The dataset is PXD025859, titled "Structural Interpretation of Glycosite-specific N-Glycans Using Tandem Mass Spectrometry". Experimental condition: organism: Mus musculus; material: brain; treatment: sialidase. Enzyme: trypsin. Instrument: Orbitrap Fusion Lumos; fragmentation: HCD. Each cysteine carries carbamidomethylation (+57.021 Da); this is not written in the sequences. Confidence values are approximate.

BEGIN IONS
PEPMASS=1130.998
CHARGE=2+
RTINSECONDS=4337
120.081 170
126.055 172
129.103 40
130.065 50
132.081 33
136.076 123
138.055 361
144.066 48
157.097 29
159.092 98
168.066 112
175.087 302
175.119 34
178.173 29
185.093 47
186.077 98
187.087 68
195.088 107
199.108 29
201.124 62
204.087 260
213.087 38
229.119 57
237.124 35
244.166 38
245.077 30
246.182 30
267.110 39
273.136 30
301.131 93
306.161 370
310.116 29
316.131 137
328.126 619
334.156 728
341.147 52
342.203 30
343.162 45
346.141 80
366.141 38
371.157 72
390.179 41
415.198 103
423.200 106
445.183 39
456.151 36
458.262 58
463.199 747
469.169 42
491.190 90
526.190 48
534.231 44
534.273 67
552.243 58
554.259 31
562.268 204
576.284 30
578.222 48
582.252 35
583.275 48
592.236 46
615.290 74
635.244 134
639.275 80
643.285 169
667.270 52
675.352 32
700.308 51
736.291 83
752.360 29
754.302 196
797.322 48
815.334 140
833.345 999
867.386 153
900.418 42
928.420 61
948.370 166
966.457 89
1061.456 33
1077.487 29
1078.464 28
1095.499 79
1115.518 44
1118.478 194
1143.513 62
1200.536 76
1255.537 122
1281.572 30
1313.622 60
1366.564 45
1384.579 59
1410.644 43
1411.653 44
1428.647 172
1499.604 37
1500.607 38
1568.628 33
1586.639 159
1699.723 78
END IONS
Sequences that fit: {"FWEVISDEHGIDPTGSYHGD": 0.99}
Mods: none
Monoisotopic mass: 2259.9709 Da
Matched intensity: 68%
Bond coverage: 16 of 19
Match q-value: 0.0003
Observed mass: 2259.981 Da
Peptide ends: one end was not made by the enzyme
Residues whose order the peaks leave open: F1-W2, H18-D20
Peak annotations: immonium F 120.081, immonium Y 136.076, immonium W 159.092, internal DP-CO 185.093, internal HG 195.088, internal PT 199.108, internal IS 201.124, internal DP 213.087, internal EV 229.119, internal DE 245.077, internal EH 267.110, internal YH-CO 273.136, internal YH 301.131, a2 306.161, y3-H2O 310.116, internal WE 316.131, y3 328.126, b2 334.156, internal EVI 342.203, internal PTGS 343.162, internal DPTG 371.157, internal WEV 415.198, internal HGID 423.200, b3-H2O 445.183, b3 463.199, internal SDEH 469.169, y4 491.190, a4 534.273, b4 562.268, y5 578.222, y6 635.244, internal PTGSYH 643.285, b5 675.352, y7 736.291, y8-H2O 815.334, y8 833.345, y9 948.370, y10 1061.456, a9 1115.518, y11 1118.478, b9 1143.513, b10 1200.536, y12 1255.537, b11 1313.622, y13-H2O 1366.564, y13 1384.579, b12-H2O 1410.644, b12-H2O 13C 1411.653, b12 1428.647, y14 1499.604, y14 13C 1500.607, y15-H2O 1568.628, y15 1586.639, y16 1699.723